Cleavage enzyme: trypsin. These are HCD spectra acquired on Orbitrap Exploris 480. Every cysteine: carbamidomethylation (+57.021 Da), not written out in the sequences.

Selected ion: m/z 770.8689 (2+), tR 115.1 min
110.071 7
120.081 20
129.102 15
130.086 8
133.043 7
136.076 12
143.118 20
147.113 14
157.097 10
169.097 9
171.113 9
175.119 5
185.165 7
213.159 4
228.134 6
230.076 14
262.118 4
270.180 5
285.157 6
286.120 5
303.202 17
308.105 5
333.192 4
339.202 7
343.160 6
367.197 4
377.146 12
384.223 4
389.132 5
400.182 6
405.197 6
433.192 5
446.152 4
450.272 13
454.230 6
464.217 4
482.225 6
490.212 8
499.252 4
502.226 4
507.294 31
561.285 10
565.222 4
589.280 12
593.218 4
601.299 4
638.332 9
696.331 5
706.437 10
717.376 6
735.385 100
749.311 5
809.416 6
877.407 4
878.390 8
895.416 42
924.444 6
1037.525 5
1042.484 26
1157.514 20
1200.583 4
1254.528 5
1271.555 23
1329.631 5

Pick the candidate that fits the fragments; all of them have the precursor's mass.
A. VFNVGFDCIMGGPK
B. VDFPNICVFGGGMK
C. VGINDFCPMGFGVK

The answer is VGINDFCPMGFGVK, option C.

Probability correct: 99%
Annotation:
mz,ion
735.385,y7
895.416,y8
507.294,y5
1042.484,y9
1271.555,y11
120.081,F immonium
143.118,int(GI-CO)
1157.514,y10
303.202,y3
129.102,a2
147.113,y1
230.076,int(ND)
450.272,y4
377.146,int(NDF)
589.280,int(PMGFGV)
157.097,b2
638.332,y6
171.113,int(GI)
490.212,int(PMGFG)
130.086,y1-NH3
878.390,y8-NH3
133.043,C(cam) immonium
400.182,int(GIND)
482.225,b5-NH3
343.160,int(IND)
228.134,int(IN)
285.157,int(GIN)
433.192,int(PMGF)
286.120,int(PMG)
1254.528,y11-NH3
270.180,b3
389.132,int(CPM)
308.105,int(FC)
446.152,int(CPMG)
384.223,b4
499.252,b5
367.197,b4-NH3
262.118,int(GFG)
Likely interfering peptide: IVEYLDIGFDTTR (2+), giving y1 175.119, b2 213.159, y6 696.331, y7 809.416, y8 924.444, y9 1037.525, y10 1200.583, y11 1329.631